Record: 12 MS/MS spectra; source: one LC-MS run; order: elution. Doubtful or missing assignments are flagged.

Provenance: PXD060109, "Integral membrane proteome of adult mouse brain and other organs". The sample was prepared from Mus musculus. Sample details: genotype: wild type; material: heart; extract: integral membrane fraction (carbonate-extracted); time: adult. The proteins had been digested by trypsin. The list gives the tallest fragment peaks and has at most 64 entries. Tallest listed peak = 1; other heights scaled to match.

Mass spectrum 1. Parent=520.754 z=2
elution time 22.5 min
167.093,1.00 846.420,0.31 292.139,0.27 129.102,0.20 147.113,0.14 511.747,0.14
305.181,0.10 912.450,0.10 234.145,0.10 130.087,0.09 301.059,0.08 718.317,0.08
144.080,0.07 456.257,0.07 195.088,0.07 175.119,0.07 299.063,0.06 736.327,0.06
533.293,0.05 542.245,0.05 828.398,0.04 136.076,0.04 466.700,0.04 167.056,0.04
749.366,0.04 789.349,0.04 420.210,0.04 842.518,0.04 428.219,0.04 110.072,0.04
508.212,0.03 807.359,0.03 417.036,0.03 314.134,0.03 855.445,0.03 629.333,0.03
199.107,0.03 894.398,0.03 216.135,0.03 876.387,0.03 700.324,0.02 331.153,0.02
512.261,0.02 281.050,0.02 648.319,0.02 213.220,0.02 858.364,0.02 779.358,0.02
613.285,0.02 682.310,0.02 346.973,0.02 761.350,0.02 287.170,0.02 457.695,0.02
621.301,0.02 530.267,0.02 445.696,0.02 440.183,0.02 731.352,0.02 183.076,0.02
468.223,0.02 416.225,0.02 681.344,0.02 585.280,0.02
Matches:
1) H[Carbamidomethyl]PTDLDASK, 85%
Mods: carbamidomethylation on H1; Molecular formula: C43H69N13O17; Intensity explained: 72%
Interpreted peaks:
y1: 147.113
y2: 234.145
y3: 305.181
y4: 420.210
y5: 533.293
y6: 648.319
y7: 749.366
y8: 846.420
b2: 292.139
b4: 508.212
b5: 621.301
b6: 736.327
b7: 807.359
b8: 894.398
y1-18: 129.102
y1-17: 130.087
y2-18: 216.135
y3-18: 287.170
y7-18: 731.352
b6-18: 718.317
b7-18: 789.349
b8-18: 876.387
a1: 167.093
precursor-18^2+: 511.747
internal PT: 199.107
internal PTD: 314.134
internal PTDLD: 542.245
internal PTDLDA: 613.285
imm. H: 110.072

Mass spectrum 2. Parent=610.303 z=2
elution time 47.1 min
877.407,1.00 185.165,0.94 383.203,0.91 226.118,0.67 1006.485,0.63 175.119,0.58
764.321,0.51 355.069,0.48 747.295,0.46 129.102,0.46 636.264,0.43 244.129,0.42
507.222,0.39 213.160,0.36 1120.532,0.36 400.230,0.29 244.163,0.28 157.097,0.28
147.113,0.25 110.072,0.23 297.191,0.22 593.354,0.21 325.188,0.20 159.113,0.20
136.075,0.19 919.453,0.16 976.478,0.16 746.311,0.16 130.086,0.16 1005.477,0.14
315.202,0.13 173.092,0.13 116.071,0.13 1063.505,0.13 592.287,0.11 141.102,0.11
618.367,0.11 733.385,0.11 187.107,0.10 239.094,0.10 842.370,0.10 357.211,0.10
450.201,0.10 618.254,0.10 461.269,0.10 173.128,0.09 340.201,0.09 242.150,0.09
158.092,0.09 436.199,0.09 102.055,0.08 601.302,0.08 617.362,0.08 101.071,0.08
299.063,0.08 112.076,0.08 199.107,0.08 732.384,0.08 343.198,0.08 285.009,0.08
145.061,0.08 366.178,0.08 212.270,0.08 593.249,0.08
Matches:
1) VGSVLQEGC[Propionamide]EK, 70%
Interpreted peaks:
y1: 147.113
y3: 450.201
y4: 507.222
y5: 636.264
y6: 764.321
y7: 877.407
y8: 976.478
y9: 1063.505
y10: 1120.532
b2: 157.097
b3: 244.129
b4: 343.198
y1-17: 130.086
y5-18: 618.254
y6-18: 746.311
y6-17: 747.295
b3-18: 226.118
b4-18: 325.188
a2: 129.102
a4: 315.202
precursor-18^2+: 601.302
internal GS: 145.061
internal SV-28: 159.113
internal VL-28: 185.165
internal SV: 187.107
internal VL: 213.160
internal LQ: 242.150
internal GSVL: 357.211
imm. Q: 101.071
imm. E: 102.055

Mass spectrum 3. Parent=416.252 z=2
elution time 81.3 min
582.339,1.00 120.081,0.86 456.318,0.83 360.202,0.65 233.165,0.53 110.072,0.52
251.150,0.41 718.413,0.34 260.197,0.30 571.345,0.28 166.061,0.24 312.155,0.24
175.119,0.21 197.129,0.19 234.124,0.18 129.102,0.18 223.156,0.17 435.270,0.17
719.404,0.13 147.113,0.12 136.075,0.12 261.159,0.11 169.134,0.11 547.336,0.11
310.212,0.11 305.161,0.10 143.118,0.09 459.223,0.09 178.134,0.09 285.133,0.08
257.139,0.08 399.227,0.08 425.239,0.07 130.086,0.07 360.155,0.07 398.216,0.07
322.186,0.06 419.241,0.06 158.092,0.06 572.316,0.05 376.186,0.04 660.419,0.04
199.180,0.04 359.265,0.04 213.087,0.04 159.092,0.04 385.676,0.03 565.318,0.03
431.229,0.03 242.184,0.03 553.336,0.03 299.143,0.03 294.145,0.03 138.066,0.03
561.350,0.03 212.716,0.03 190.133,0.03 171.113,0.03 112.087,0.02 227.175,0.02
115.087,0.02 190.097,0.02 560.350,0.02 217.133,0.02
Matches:
1) LFDPVIK, 99%
Mods: none; Molecular formula: C41H66N8O10; Intensity explained: 44%
Interpreted peaks:
y1: 147.113
y2: 260.197
y3: 359.265
y4: 456.318
y5: 571.345
y6: 718.413
b2: 261.159
b3: 376.186
y1-18: 129.102
y1-17: 130.086
y2-18: 242.184
y5-18: 553.336
a2: 233.165
internal PVI: 310.212
internal DPV: 312.155
internal FDP: 360.155
internal DPVI: 425.239
internal FDPV: 459.223
imm. F: 120.081

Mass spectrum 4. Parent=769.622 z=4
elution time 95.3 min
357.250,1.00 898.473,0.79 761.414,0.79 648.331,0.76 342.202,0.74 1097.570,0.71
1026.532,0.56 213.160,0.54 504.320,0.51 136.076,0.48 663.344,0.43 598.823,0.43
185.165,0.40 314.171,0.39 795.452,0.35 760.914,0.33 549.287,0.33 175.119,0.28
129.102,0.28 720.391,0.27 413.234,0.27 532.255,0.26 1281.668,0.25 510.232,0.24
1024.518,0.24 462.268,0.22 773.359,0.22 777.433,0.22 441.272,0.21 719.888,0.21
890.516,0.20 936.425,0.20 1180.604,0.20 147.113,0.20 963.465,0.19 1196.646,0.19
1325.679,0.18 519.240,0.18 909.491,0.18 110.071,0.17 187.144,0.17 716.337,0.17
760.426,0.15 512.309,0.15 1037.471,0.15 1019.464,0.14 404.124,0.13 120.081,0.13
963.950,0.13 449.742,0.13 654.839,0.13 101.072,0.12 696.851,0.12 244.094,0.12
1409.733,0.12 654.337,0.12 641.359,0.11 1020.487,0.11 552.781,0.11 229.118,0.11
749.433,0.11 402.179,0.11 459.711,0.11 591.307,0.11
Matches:
1) NK[Carbamidomethyl]MTPSGYTLDQC[Carbamidomethyl]IQTGVDNPGHPFIK, 60%
2) NKM[Carbamidomethyl]TPSGYTLDQC[Carbamidomethyl]IQTGVDNPGHPFIK, 10%
Interpreted peaks for the leading candidate:
y1: 147.113
y4: 504.320
y7: 795.452
y8: 909.491
y9: 1024.518
y11: 1180.604
y12: 1281.668
y13: 1409.733
y17^2+: 963.465
b4: 532.255
b6: 716.337
b7: 773.359
b8: 936.425
b9: 1037.471
b9^2+: 519.240
y1-18: 129.102
y13-17^2+: 696.851
b8-18^2+: 459.711
b9-18: 1019.464
b9-18^2+: 510.232
internal QC[Carbamidomethyl]I: 402.179
internal DQC[Carbamidomethyl]: 404.124
imm. Q: 101.072
imm. H: 110.071
imm. F: 120.081
imm. Y: 136.076

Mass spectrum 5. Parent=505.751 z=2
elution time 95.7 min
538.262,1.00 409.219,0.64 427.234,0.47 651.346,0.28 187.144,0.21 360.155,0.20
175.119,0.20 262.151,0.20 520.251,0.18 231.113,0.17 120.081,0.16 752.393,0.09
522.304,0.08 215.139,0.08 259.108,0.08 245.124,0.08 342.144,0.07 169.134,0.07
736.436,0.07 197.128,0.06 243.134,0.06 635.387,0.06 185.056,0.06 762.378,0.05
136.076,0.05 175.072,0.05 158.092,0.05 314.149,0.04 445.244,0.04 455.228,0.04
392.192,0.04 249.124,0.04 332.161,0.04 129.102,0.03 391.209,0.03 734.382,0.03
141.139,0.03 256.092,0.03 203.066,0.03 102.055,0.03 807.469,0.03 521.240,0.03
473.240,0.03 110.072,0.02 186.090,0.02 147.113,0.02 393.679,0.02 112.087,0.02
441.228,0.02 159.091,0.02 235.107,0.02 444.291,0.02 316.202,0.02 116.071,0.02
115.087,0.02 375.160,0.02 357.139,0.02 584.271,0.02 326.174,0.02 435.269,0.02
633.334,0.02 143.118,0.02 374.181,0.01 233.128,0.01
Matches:
1) E[Dehydrated]FTLEFSR, 65%
2) EFT[Dehydrated]LEFSR, 15%
Interpreted peaks for the leading candidate:
y1: 175.119
y2: 262.151
y3: 409.219
y4: 538.262
y5: 651.346
y5^2+: 326.174
y6: 752.393
b2: 259.108
b3: 360.155
b4: 473.240
y1-17: 158.092
y2-17: 245.124
y3-18: 391.209
y3-17: 392.192
y4-18: 520.251
y4-17: 521.240
y5-18: 633.334
y6-18: 734.382
y7-18^2+: 441.228
b3-18: 342.144
b4-18: 455.228
b5-18: 584.271
a2: 231.113
a3: 332.161
a4: 445.244
internal TL-28: 187.144
internal TL-18: 197.128
internal TL: 215.139
internal FS: 235.107
internal LE: 243.134
internal FT: 249.124
imm. E: 102.055
imm. R-17: 112.087
imm. F: 120.081

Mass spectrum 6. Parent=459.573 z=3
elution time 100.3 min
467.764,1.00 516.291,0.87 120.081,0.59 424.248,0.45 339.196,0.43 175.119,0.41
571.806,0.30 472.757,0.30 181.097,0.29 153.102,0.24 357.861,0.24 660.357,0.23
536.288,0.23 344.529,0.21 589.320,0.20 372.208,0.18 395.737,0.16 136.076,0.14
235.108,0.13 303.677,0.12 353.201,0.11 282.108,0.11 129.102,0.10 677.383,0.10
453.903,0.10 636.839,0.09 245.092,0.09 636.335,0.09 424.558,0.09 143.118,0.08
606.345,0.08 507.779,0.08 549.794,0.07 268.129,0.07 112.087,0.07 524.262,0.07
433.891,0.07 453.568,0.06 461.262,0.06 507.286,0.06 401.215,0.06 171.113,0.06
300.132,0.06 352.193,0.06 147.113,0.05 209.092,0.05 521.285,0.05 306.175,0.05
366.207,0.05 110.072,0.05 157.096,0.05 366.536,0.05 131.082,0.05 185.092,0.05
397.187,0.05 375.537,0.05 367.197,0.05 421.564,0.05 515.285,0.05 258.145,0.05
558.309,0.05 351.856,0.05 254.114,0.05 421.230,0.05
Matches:
1) D[Dehydrated]FTPSGIAGAFRR, 80%
2) DFT[Dehydrated]PSGIAGAFRR, 5%
Interpreted peaks for the leading candidate:
y1: 175.119
y5: 606.345
y5^2+: 303.677
y6: 677.383
y6^2+: 339.196
y7^2+: 395.737
y8^2+: 424.248
y9^2+: 467.764
y10^2+: 516.291
y10^3+: 344.529
b2: 245.092
y3-17: 461.262
y5-17: 589.320
y6-17: 660.357
y10-18^2+: 507.286
y10-17^2+: 507.779
precursor-18^3+: 453.568
precursor-17^3+: 453.903
internal GI-28: 143.118
internal PS-28: 157.096
internal GI: 171.113
internal PS: 185.092
internal SGI: 258.145
imm. R-17: 112.087
imm. F: 120.081

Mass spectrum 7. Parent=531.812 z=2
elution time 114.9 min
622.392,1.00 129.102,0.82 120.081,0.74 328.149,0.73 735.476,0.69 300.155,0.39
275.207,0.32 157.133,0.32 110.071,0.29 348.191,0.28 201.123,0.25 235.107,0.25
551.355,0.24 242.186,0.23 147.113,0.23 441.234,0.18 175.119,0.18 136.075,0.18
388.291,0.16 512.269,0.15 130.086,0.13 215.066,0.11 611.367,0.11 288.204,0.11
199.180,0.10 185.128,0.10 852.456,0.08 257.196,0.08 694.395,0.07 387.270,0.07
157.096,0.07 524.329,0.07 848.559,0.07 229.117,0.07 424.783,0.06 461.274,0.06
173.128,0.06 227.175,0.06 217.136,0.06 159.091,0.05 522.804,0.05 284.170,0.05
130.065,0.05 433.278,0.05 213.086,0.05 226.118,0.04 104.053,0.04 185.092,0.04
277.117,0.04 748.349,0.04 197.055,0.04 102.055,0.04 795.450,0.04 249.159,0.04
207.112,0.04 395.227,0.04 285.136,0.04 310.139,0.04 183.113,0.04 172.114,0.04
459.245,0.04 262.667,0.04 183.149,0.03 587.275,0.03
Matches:
1) [Formyl]-ADLIAYLKK, 90%
Mods: formylation on the N-terminus; Molecular formula: C50H83N11O14; Intensity explained: 73%
Interpreted peaks:
y1: 147.113
y2: 275.207
y3: 388.291
y4: 551.355
y5: 622.392
y6: 735.476
y7: 848.559
y7^2+: 424.783
b2: 215.066
b3: 328.149
b4: 441.234
b5: 512.269
y1-18: 129.102
y1-17: 130.086
y2-18: 257.196
b2-18: 197.055
b3-18: 310.139
a3: 300.155
precursor-18^2+: 522.804
internal IA-28: 157.133
internal IA: 185.128
internal LI-28: 199.180
internal DL-28: 201.123
internal AY-28: 207.112
internal LI: 227.175
internal DL: 229.117
internal AY: 235.107
internal LK: 242.186
internal IAY: 348.191
internal LIAY: 461.274
imm. Y: 136.075

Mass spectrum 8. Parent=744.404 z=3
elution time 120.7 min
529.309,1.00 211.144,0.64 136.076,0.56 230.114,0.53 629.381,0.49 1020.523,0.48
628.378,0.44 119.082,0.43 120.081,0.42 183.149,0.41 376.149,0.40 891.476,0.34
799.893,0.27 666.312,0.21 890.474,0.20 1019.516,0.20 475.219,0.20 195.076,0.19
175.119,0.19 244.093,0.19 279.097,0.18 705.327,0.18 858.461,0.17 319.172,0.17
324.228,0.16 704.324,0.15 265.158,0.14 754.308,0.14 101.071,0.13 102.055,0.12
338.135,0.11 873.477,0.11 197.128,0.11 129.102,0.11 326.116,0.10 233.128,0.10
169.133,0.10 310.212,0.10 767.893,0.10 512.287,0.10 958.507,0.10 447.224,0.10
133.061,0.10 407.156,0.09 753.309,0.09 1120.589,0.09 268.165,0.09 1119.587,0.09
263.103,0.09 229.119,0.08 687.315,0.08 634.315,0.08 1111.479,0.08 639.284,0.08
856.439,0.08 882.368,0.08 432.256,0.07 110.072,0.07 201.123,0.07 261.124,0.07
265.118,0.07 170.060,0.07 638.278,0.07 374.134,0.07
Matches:
1) IPVPILPGLPM[Oxidation]NN[Deamidated]HGNYIVR, 40%
2) IPVPILPGLPM[Oxidation]N[Deamidated]NHGNYIVR, 35%
Interpreted peaks for the leading candidate:
y1: 175.119
y7: 858.461
y11^2+: 666.312
y14^2+: 799.893
y15^2+: 856.439
b2: 211.144
b3: 310.212
y11-64^2+: 634.315
y14-64^2+: 767.893
a2: 183.149
internal LPG: 268.165
internal PIL: 324.228
imm. H: 110.072
imm. Y: 136.076

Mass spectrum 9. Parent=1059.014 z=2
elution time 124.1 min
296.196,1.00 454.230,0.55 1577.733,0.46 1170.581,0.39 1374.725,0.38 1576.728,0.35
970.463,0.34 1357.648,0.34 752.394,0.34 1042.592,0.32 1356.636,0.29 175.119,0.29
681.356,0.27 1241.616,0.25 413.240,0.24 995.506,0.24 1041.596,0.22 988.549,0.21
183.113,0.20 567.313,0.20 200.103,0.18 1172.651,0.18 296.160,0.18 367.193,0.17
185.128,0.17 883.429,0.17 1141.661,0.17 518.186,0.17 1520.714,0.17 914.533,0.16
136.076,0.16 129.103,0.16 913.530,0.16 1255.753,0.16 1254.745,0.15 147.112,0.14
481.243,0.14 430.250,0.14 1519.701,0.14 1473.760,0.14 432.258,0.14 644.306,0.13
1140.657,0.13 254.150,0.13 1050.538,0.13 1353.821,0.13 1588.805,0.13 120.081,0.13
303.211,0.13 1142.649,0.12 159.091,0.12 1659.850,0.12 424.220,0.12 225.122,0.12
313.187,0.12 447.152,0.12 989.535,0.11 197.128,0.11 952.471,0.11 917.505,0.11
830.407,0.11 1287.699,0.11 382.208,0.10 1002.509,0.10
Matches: no confident match

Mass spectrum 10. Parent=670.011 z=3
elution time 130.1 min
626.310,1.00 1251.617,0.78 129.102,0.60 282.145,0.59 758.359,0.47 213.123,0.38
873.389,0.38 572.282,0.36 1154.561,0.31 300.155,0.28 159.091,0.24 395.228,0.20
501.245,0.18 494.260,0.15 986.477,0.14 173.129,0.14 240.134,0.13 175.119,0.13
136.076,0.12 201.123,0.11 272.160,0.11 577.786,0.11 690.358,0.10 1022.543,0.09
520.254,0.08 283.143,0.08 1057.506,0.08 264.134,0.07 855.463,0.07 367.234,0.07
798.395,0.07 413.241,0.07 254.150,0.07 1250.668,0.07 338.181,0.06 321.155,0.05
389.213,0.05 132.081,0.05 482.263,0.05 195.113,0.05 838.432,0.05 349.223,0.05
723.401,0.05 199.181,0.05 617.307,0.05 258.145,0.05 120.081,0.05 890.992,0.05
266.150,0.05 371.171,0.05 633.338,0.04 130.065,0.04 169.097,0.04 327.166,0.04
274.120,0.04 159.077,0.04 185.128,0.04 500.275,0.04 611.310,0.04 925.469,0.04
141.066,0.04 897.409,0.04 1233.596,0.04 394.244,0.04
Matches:
1) [Formyl]-LASLSEKPPAIDWAYYR, 85%
Mods: formylation on the N-terminus; Molecular formula: C94H138N22O27; Intensity explained: 83%
Interpreted peaks:
y1: 175.119
y2: 338.181
y3: 501.245
y4: 572.282
y5: 758.359
y6: 873.389
y7: 986.477
y8: 1057.506
y9: 1154.561
y9^2+: 577.786
y10: 1251.617
y10^2+: 626.310
y11^2+: 690.358
y13^2+: 798.395
b2: 213.123
b3: 300.155
b4: 413.241
b5: 500.275
b10: 1022.543
b12: 1250.668
y2-17: 321.155
y5-17^2+: 371.171
y8-18^2+: 520.254
y10-18: 1233.596
y10-18^2+: 617.307
y16-17^2+: 925.469
b2-18: 195.113
b3-18: 282.145
b4-18: 395.228
b5-18: 482.263
b6-18: 611.310
a2: 185.128
a3: 272.160
internal AS-18: 141.066
internal AS: 159.077
internal PA: 169.097
internal SL-28: 173.129
internal SL: 201.123
internal EK-18: 240.134
internal EK: 258.145
internal PPA: 266.150
internal KPPA: 394.244
internal PPAID: 494.260
imm. Y: 136.076
imm. W: 159.091

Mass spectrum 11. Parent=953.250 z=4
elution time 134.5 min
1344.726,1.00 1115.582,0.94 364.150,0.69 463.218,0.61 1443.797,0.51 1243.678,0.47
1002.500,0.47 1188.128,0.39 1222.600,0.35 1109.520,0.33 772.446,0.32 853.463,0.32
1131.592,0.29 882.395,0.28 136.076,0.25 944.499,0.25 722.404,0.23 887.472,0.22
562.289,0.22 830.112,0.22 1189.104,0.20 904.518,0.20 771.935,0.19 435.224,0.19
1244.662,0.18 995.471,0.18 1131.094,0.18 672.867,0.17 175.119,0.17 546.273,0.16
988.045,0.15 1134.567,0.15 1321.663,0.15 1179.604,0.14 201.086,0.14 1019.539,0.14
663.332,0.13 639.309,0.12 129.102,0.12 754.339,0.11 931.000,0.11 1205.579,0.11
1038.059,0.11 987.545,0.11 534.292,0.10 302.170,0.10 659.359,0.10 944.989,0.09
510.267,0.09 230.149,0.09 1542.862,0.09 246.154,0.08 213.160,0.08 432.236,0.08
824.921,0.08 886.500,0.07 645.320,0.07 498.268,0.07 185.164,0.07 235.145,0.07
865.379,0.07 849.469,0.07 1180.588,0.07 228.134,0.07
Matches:
1) AAQNISKTIATSQNRIYLTADNLVLNLQDESFTR with an M+1 precursor, 90%
Mods: none; Molecular formula: C164H270N48O56; Intensity explained: 36%
Interpreted peaks:
y1: 175.119
y4: 510.267
y5: 639.309
y6: 754.339
y7: 882.395
y8: 995.471
y9: 1109.520
y10: 1222.600
y11: 1321.663
b5: 498.268
b16^2+: 849.469
b17^2+: 931.000
b18^2+: 987.545
b19^2+: 1038.059
b21^2+: 1131.094
b22^2+: 1188.128
b23^2+: 1244.662
b23^3+: 830.112
y7-17: 865.379
y10-17: 1205.579
b22-17^2+: 1179.604
internal ESF: 364.150
imm. Y: 136.076
b18^2+ isotope: 988.045
b21^2+ isotope: 1131.592

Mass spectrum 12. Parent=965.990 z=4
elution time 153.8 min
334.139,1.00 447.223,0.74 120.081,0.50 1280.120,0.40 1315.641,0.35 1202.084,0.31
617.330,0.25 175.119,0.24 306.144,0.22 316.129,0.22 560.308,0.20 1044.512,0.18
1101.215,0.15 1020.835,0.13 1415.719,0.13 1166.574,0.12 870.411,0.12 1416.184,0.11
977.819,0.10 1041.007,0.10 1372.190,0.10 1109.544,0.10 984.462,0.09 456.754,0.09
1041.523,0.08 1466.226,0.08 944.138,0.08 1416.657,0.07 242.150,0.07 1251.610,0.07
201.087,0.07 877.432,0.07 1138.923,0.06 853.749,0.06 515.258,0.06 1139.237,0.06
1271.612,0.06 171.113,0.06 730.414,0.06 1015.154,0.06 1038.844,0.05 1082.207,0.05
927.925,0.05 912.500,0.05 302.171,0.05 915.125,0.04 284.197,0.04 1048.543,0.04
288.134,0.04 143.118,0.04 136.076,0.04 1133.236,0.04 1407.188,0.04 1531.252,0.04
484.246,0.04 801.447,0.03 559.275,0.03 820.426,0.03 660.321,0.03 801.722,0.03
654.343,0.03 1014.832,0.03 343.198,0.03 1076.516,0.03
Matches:
1) [Formyl]-GTFLLGLAETSLAGVANHLLDC[Carbamidomethyl]FIYEDQIRPQDR, 85%
Mods: formylation on the N-terminus and carbamidomethylation on C22; Molecular formula: C171H266N46O54S; Intensity explained: 86%
Interpreted peaks:
y1: 175.119
y4: 515.258
y7: 912.500
y7^2+: 456.754
y10^2+: 660.321
y13^2+: 870.411
y14^2+: 927.925
y15^2+: 984.462
y16^2+: 1041.007
y17^2+: 1109.544
y19^2+: 1202.084
y19^3+: 801.722
y20^2+: 1251.610
y21^2+: 1280.120
y21^3+: 853.749
y22^2+: 1315.641
y22^3+: 877.432
y23^2+: 1372.190
y23^3+: 915.125
y24^3+: 944.138
y25^2+: 1466.226
y25^3+: 977.819
y26^3+: 1020.835
y27^3+: 1044.512
y28^3+: 1082.207
y29^3+: 1101.215
b3: 334.139
b4: 447.223
b5: 560.308
b6: 617.330
b7: 730.414
b8: 801.447
y21-17^2+: 1271.612
y24-17^2+: 1407.188
b3-18: 316.129
a3: 306.144
internal LG-28: 143.118
internal LG: 171.113
internal AE: 201.087
internal QI: 242.150
internal LLG: 284.197
internal TSL: 302.171
imm. F: 120.081
imm. Y: 136.076